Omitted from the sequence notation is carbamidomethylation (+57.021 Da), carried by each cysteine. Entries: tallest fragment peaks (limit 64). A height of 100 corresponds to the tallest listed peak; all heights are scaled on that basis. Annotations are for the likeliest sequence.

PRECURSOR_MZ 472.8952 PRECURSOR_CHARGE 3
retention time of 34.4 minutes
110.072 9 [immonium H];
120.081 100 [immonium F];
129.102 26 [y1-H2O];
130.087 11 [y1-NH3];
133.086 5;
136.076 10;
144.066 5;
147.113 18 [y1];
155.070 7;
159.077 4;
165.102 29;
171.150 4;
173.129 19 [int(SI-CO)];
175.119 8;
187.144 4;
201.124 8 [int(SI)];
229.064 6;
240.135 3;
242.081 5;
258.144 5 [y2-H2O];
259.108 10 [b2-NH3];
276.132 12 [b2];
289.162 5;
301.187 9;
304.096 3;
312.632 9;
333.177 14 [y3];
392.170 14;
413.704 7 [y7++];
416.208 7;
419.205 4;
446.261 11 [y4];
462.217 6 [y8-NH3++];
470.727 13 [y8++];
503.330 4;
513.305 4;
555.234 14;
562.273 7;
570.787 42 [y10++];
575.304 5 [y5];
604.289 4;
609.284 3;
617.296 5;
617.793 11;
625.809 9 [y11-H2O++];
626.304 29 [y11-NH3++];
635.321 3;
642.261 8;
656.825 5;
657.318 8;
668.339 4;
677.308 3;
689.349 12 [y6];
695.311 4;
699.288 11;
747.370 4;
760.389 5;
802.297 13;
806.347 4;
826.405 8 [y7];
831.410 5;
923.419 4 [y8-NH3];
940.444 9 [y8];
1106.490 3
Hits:
1. FQSINHNEIGEK as its M+1 isotope: 80%
2. FQ(deam)SINHNEIGEK: 10%
Deamidation and a 13C precursor both add about 1 Da.
Organism: Homo sapiens

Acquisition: The sample was prepared from Homo sapiens. Protein digestion was performed with trypsin. Tandem mass spectra were obtained by HCD.